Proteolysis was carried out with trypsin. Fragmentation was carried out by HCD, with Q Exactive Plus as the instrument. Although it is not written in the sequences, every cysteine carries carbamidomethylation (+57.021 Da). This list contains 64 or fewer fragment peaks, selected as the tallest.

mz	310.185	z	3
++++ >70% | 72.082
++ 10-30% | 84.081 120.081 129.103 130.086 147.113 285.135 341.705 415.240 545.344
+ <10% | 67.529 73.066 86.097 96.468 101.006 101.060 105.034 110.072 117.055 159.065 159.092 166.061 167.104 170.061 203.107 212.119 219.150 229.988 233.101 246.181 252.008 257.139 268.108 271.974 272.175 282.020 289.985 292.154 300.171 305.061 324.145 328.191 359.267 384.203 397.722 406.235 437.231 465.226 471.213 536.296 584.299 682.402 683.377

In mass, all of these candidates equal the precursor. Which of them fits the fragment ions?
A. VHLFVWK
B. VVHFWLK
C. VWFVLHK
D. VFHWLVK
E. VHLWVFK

D fits best. Looking at matched b and y ions, we get 2 for A, 2 for B, 2 for C, 8 for D and 3 for E.

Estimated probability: 0.99
Peak assignments: 72.082 [imm V] | 84.081 [imm K-NH3] | 86.097 [imm L/I] | 110.072 [imm H] | 120.081 [imm F] | 129.103 [y1-H2O] | 130.086 [y1-NH3] | 147.113 [y1] | 159.092 [imm W] | 219.150 [a2] | 246.181 [y2] | 257.139 [internal-FH-CO] | 272.175 [internal-WL-CO] | 285.135 [internal-FH] | 300.171 [internal-WL] | 324.145 [internal-HW] | 341.705 [y5^2+] | 359.267 [y3] | 384.203 [b3] | 415.240 [y6^2+] | 437.231 [internal-HWL] | 471.213 [internal-FHW] | 536.296 [internal-HWLV] | 545.344 [y4] | 584.299 [internal-FHWL] | 682.402 [y5]